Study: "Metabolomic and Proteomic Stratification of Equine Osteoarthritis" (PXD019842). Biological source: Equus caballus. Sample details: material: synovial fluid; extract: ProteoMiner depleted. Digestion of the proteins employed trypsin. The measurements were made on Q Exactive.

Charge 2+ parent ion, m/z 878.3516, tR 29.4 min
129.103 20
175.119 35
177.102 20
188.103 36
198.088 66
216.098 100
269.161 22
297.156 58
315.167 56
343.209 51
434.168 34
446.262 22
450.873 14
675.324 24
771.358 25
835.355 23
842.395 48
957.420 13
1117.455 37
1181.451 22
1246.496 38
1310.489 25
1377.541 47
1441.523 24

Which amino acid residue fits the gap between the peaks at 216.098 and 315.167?
The difference is 99.069, which corresponds to valine (V), residue mass 99.068.

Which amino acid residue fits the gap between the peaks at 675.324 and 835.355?
They sit 160.031 apart, and that matches cysteine (C) with carbamidomethylation (residue mass 160.031).

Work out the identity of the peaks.
175.119  y1
188.103  a2
198.088  b2-H2O
216.098  b2
297.156  b3-H2O
315.167  b3
343.209  y3
675.324  y6
771.358  y7-CH4SO
835.355  y7
842.395  y8-CH4SO
957.420  y9-CH4SO
1117.455  y10-CH4SO
1181.451  y10
1246.496  y11-CH4SO
1310.489  y11
1377.541  y12-CH4SO
1441.523  y12

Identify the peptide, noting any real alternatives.
NTVMEC[Carbamidomethyl]DAC[Carbamidomethyl]GM[Oxidation]QPAR
Confidence: very high

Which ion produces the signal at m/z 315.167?
The signal at m/z 315.167 is annotated b3: the first 3 residues (NTV), charge 1+.

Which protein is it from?
Cartilage oligomeric matrix protein (COMP, F6U3D3), residues 69 to 83.

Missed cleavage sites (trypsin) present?
None were missed.

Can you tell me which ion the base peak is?
That's b2 at m/z 216.098, in other words the first 2 residues (NT), charge 1+.